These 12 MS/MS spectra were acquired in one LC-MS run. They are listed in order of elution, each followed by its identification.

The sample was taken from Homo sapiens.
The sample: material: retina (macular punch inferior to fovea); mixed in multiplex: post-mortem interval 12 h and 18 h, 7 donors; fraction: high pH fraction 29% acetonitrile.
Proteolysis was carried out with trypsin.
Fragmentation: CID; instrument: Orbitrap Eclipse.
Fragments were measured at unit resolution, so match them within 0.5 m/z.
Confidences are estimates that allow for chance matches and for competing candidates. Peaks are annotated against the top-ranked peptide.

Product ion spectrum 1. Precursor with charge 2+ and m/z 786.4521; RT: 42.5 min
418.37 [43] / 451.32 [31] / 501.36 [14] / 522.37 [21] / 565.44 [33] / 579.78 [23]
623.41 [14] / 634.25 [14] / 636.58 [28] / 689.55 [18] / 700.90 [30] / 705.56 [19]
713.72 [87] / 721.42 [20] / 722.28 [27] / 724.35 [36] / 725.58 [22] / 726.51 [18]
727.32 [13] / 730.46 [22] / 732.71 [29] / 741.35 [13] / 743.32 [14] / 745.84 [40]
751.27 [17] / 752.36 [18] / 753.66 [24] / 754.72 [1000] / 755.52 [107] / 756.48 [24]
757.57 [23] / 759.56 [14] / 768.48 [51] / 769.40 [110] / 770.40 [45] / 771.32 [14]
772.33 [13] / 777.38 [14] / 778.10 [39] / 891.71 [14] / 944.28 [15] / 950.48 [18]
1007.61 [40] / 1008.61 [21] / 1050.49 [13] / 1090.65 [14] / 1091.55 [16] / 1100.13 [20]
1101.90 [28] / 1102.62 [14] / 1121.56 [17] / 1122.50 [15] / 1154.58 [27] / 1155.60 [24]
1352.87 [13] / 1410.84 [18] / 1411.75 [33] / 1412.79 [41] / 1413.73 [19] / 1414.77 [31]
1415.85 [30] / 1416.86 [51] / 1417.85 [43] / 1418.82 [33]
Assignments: y1 (451.32), y2 (522.37), y3 (623.41), y4 (724.35), y7 (1007.61), y8 (1154.58), b1 (418.37), b2 (565.44), y7 isotope (1008.61), y8 isotope (1155.60)
Rank 1: [TMTpro]-LM[Oxidation]GPETTAK[TMTpro] 90%

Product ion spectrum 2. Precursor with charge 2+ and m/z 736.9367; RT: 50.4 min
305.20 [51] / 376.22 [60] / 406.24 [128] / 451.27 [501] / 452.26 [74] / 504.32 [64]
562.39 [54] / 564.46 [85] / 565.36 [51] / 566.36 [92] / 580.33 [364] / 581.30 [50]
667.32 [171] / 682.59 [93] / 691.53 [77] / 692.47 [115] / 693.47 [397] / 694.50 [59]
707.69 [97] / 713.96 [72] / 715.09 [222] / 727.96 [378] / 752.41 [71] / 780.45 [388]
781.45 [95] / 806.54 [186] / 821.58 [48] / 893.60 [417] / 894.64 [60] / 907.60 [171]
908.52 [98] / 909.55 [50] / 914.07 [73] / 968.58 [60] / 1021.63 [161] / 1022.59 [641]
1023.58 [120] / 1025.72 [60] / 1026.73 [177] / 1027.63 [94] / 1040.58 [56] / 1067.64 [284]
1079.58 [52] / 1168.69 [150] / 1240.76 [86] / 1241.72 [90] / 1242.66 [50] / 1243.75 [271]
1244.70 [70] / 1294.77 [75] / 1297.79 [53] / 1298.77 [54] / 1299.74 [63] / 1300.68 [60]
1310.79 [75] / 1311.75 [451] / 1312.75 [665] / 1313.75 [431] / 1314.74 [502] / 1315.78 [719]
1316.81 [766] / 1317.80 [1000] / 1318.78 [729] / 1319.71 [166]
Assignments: y1 (451.27), y2 (580.33), y3 (693.47), y4 (806.54), y5 (907.60), y6 (1067.64), b1 (406.24), b2 (566.36), b3 (667.32), b4 (780.45), b5 (893.60), b6 (1022.59), y2-H2O (562.39), a4 (752.41), p-H2O++ (727.96), y1 isotope (452.26), y2 isotope (581.30), y3 isotope (694.50), b4 isotope (781.45), b5 isotope (894.64), y5 isotope (908.52), b6 isotope (1023.58)
Rank 1: [TMTpro]-TC[Carbamidomethyl]TLLEK[TMTpro] 99%

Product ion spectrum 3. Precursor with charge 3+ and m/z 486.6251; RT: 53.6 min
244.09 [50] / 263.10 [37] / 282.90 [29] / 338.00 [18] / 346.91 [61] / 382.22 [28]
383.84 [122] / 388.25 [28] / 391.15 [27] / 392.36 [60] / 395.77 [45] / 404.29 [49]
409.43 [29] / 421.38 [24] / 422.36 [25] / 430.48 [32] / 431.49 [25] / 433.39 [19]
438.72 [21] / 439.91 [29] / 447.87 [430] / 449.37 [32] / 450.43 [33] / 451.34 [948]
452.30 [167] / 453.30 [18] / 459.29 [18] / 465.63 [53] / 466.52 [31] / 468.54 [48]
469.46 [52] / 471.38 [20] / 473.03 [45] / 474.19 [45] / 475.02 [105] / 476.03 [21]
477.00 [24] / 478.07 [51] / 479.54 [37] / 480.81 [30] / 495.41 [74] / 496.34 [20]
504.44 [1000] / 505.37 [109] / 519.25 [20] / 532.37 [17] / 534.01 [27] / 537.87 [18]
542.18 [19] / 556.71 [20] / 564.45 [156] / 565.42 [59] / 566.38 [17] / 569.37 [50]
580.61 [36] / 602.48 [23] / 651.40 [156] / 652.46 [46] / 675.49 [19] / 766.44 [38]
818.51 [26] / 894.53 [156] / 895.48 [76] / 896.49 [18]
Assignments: y1 (451.34), y2 (564.45), y4++ (404.29), b4 (651.40), b5 (766.44), b5++ (383.84), b6 (894.53), b6++ (447.87), b7++ or b3 (504.44), y1 isotope (452.30), y2 isotope (565.42), b4 isotope (652.46), b6 isotope (895.48)
Rank 1: [TMTpro]-AGAFDQLK[TMTpro] 99%

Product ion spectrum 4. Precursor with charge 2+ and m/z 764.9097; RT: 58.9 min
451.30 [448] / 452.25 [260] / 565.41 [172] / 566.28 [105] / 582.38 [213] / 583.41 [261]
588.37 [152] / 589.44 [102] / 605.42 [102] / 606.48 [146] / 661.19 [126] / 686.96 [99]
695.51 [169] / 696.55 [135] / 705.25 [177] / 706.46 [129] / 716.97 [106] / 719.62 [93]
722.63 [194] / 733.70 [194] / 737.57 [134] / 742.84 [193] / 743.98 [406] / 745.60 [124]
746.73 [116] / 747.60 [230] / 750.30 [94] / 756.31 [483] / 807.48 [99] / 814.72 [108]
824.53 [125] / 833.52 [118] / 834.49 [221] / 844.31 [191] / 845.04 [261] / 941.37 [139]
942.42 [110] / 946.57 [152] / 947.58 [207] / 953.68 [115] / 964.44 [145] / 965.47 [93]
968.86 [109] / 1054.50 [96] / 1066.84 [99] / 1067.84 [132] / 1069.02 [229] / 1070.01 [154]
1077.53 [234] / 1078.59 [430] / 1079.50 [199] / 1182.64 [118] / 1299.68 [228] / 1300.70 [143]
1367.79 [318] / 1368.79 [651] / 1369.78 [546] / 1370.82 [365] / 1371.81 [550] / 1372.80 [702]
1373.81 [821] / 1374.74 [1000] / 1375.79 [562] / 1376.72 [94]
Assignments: y5 (588.37), y8 (964.44), y9 (1077.53), b2 (565.41), b5 (941.37), b6 (1054.50), b7 (1182.64), p-H2O++ (756.31), y8 isotope (965.47)
Rank 1: [TMTpro]-FLC[Carbamidomethyl]SELQATR 90%

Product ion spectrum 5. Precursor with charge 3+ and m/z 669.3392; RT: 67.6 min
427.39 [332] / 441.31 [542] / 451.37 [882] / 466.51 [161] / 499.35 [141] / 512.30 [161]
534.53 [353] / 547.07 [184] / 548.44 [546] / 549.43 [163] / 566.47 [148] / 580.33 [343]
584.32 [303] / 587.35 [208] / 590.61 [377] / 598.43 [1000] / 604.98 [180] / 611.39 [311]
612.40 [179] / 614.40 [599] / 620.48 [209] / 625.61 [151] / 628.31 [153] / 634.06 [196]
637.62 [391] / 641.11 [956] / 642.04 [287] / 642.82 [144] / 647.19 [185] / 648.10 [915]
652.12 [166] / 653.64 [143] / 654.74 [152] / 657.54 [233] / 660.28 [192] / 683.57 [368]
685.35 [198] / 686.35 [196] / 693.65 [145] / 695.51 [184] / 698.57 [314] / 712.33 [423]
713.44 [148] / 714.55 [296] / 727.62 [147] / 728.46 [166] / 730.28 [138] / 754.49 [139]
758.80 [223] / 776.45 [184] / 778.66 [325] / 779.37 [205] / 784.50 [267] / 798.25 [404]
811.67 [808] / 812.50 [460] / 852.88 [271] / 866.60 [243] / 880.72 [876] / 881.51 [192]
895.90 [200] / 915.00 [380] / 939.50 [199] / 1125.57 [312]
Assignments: y1 (451.37), y2 (611.39), y7++ (614.40), b6 (779.37), b9++ (584.32), b11++ (698.57), b12++ (778.66)
Rank 1: [TMTpro]-GGDGTSMWADLC[Carbamidomethyl]K[TMTpro] 90%

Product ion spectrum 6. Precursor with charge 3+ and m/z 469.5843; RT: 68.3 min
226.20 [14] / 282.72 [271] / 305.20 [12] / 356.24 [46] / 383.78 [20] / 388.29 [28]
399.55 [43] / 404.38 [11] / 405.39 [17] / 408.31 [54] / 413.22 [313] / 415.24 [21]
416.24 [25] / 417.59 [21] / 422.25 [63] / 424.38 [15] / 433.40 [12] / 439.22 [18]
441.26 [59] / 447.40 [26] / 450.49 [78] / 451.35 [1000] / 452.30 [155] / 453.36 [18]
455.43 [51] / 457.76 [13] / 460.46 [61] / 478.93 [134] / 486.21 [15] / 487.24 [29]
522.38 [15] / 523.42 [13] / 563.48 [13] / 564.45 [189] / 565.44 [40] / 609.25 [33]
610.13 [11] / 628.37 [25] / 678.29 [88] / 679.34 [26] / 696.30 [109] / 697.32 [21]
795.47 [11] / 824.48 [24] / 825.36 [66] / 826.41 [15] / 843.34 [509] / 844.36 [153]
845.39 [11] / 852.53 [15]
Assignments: y1 (451.35), y2 (564.45), y2++ (282.72), y3++ (356.24), b5 (609.25), b6 (696.30), b7 (843.34), b7++ (422.25), b8++ (478.93), b6-H2O (678.29), b7-H2O (825.36), b7-H2O++ (413.22), y1 isotope (452.30), y2 isotope (565.44), b5 isotope (610.13), b6-H2O isotope (679.34), b6 isotope (697.32), b7-H2O isotope (826.41), b7 isotope (844.36)
Rank 1: [Acetyl]-GDHAWSFLK[TMTpro] 90%

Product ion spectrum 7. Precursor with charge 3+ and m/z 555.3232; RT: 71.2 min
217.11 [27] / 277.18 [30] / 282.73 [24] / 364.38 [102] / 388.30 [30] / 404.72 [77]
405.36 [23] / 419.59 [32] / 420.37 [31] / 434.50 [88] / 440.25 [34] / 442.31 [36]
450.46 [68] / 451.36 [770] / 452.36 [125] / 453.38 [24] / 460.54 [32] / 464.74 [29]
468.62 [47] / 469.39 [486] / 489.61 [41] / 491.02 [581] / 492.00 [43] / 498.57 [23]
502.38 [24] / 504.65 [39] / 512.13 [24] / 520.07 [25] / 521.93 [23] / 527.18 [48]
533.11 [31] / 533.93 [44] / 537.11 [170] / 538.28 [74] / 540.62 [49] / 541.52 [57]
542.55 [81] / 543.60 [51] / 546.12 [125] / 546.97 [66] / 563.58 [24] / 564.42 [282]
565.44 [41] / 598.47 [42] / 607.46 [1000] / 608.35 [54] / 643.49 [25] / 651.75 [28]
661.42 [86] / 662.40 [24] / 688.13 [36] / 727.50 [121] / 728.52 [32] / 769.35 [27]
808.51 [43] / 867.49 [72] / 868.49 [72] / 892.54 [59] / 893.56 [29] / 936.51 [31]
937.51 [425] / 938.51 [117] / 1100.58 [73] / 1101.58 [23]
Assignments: y1 (451.36), y2 (564.42), y2++ (282.73), y3 (727.50), y3++ (364.38), y5++ (502.38), b3 (661.42), b4 (808.51), b4++ (404.72), b5 (937.51), b5++ (469.39), b6 (1100.58), b7++ (607.46), b3-H2O (643.49), y1 isotope (452.36), y2 isotope (565.44), b3 isotope (662.40), y3 isotope (728.52), b5 isotope (938.51), b6 isotope (1101.58)
Rank 1: [TMTpro]-EINFEYLK[TMTpro] 99%

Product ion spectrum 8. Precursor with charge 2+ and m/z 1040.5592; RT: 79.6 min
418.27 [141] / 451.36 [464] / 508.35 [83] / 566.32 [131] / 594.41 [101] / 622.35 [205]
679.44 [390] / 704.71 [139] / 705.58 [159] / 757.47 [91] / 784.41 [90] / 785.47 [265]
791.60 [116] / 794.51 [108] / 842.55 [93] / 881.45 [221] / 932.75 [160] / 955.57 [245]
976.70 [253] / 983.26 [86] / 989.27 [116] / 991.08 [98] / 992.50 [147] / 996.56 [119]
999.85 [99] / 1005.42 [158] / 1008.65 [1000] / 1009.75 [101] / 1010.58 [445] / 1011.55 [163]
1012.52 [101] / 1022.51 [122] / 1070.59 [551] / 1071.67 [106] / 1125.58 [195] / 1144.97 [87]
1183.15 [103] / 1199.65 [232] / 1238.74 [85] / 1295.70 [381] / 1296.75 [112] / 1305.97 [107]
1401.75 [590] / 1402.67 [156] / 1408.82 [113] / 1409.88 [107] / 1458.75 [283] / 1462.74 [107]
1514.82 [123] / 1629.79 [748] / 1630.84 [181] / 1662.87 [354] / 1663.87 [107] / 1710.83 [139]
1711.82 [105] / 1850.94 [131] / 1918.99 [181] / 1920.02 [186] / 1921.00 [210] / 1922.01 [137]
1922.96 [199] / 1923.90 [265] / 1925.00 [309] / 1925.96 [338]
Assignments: y1 (451.36), y2 (566.32), y3 (679.44), y4 (794.51), y5 (881.45), y6 (1010.58), y7 (1125.58), y8 (1238.74), y9 (1295.70), y10 (1458.75), y12 (1662.87), b1 (418.27), b3 (622.35), b4 (785.47), b5 (842.55), b6 (955.57), b7 (1070.59), b8 (1199.65), b10 (1401.75), b11 (1514.82), b12 (1629.79), y6-H2O (992.50), a3 (594.41), a4 (757.47), y6 isotope (1011.55), b7 isotope (1071.67), y9 isotope (1296.75), b10 isotope (1402.67), b12 isotope (1630.84), y12 isotope (1663.87)
Rank 1: [TMTpro]-LGFYGLDESDLDK[TMTpro] 99%

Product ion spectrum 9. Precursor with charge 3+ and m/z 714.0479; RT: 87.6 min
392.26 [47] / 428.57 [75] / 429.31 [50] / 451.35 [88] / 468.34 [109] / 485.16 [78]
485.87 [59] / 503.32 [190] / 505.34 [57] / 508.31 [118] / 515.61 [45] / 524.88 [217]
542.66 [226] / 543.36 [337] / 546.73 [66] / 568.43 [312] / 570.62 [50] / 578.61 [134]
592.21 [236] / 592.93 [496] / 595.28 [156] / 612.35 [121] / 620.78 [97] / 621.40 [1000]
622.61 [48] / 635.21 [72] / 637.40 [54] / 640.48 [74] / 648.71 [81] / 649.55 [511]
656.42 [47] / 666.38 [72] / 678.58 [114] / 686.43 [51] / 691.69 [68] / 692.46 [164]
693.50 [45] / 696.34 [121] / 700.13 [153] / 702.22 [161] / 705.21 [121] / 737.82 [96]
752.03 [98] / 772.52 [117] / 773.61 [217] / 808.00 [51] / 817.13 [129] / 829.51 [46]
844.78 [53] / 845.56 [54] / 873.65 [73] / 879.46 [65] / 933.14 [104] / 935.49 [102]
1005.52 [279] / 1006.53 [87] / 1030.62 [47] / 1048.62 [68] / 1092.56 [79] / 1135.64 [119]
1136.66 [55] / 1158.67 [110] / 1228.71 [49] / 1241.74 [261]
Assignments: y4 (508.31), y5 (595.28), y6 (666.38), y9 (1005.52), y9++ (503.32), y10 (1092.56), y10++ (546.73), b2 (592.21), b5 (935.49), b6 (1048.62), b7 (1135.64), b7++ (568.43), b10++ (737.82), b11++ (773.61), b12++ (817.13), b14++ (933.14), b6-H2O (1030.62), b12-H2O++ (808.00), b13-H2O++ (873.65), y9 isotope (1006.53), b7 isotope (1136.66)
Rank 1: [TMTpro]-TWTLELSPELASMTTR 99%

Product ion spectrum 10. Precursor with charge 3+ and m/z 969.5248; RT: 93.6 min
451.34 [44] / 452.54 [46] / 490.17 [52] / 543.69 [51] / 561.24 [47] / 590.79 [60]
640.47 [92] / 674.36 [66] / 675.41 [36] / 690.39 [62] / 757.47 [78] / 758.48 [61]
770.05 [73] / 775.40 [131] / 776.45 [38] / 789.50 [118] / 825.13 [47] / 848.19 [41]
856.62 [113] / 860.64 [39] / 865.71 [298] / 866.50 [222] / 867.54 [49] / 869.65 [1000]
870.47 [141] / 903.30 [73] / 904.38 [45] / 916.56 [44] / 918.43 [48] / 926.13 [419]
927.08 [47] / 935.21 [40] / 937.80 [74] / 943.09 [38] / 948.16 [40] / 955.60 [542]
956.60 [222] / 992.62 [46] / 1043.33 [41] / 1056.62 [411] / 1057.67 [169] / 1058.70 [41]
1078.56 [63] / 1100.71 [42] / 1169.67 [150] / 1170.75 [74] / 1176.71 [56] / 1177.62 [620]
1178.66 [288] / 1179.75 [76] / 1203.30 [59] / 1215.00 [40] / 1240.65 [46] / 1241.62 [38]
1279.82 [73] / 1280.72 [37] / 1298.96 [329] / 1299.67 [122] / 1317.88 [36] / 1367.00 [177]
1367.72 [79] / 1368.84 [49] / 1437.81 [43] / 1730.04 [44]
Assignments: y9 (955.60), y10 (1056.62), y11 (1169.67), y12 (1240.65), y16 (1730.04), y16++ (865.71), b4 (690.39), b5 (789.50), b6 (918.43), b7 (1078.56), b8 (1177.62), b10 (1437.81), b13++ (869.65), b14++ (926.13), b20++ (1203.30), b23++ (1367.00), y16-H2O++ (856.62), b13-H2O++ (860.64), y9 isotope (956.60), y10 isotope (1057.67), y11 isotope (1170.75), b8 isotope (1178.66), y12 isotope (1241.62)
Rank 1: [TMTpro]-LNSAVEC[Carbamidomethyl]VPYTQALTPATALDLVR 90%

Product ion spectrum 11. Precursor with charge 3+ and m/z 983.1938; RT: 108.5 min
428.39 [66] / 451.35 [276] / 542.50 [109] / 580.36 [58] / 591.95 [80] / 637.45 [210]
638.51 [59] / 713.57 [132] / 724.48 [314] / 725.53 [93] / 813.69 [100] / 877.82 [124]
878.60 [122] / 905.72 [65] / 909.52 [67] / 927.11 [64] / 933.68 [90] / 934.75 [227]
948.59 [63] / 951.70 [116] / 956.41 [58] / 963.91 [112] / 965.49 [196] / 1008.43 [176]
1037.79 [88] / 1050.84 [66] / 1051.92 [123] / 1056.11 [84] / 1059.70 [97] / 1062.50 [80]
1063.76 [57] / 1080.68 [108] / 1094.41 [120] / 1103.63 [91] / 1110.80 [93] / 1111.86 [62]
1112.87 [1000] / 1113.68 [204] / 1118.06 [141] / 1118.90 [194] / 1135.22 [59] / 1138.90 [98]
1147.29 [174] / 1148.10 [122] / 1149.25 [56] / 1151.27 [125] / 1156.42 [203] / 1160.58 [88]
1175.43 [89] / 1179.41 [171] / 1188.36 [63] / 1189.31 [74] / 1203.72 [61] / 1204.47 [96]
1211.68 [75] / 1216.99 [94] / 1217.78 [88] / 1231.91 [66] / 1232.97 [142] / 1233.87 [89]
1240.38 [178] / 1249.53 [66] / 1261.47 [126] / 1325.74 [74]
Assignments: y1 (451.35), y2 (637.45), y3 (724.48), y5 (951.70), y6 (1080.68), b9++ (713.57), b11++ (813.69), b13++ (934.75), b15++ (1056.11), b16++ (1112.87), b17++ (1156.42), b16-H2O++ (1103.63), b17-H2O++ (1147.29), b18-H2O++ (1240.38), y2 isotope (638.51), y3 isotope (725.53)
Rank 1: [TMTpro]-LFEYQQAQLEAEIENLSWK[TMTpro] 90%

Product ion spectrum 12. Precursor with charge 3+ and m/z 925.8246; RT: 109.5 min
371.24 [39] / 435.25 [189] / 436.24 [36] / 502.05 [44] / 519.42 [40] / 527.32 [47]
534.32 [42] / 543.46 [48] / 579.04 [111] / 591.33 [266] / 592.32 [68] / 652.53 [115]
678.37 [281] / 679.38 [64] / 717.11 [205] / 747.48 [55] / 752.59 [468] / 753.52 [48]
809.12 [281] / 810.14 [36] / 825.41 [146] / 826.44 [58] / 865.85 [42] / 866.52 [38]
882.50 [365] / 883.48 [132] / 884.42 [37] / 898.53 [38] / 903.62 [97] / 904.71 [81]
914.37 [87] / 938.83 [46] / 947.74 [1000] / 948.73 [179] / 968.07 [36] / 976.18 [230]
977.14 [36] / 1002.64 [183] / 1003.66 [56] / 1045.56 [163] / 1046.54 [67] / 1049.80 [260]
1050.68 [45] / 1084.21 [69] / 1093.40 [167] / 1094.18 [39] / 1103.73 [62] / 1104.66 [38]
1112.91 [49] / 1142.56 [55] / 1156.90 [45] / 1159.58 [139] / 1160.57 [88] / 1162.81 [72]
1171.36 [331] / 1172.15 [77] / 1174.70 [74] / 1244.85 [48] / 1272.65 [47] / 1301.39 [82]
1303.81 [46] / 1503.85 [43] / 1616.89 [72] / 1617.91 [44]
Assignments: y3 (435.25), y4 (534.32), y5 (591.33), y6 (678.37), y7 (825.41), y8 (882.50), y9 (1045.56), y10 (1159.58), y11 (1272.65), b2 (519.42), b4 (747.48), b6 (903.62), b7 (1002.64), b8 (1103.73), b9 (1174.70), b10 (1303.81), b10++ (652.53), b11++ (717.11), b12 (1503.85), b12++ (752.59), b13 (1616.89), b13++ (809.12), b15++ (947.74), b16++ (976.18), b17++ (1049.80), b18++ (1093.40), b20++ (1171.36), b21++ (1244.85), b22++ (1301.39), y10-NH3 (1142.56), b18-H2O++ (1084.21), y3 isotope (436.24), y5 isotope (592.32), y6 isotope (679.38), y7 isotope (826.44), y8 isotope (883.48), b7 isotope (1003.66), y9 isotope (1046.54), b8 isotope (1104.66), y10 isotope (1160.57), b13 isotope (1617.91)
Rank 1: [TMTpro]-TIDIGVVTAEEALNYGFSGVM[Oxidation]LR 99%